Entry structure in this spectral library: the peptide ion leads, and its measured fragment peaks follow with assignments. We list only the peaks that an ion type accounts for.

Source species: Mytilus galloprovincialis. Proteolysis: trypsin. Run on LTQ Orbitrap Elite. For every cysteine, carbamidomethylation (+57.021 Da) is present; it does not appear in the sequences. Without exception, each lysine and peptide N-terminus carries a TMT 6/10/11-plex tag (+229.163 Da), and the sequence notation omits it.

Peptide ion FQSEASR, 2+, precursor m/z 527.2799
<peaks>
• 101.07 | 7 = imm(Q)
• 102.05 | 9 = imm(E)
• 112.09 | 6 = imm(R-NH3)
• 120.08 | 7 = imm(F)
• 158.09 | 20 = y1-NH3
• 175.12 | 45 = y1
• 230.17 | 100 = cleaved tag
• 245.12 | 17 = y2-NH3
• 262.15 | 5 = y2
• 316.16 | 4 = y3-NH3
• 333.19 | 24 = y3
• 349.24 | 9 = a1
• 377.24 | 12 = b1
• 462.23 | 5 = y4
• 505.30 | 23 = b2
• 549.26 | 8 = y5
• 564.33 | 5 = a3
• 574.32 | 8 = b3-H2O
• 592.33 | 17 = b3
• 677.32 | 13 = y6
• 693.38 | 25 = a4
• 721.37 | 55 = b4
• 764.41 | 6 = a5
• 792.41 | 28 = b5
</peaks>
Match probability: 99%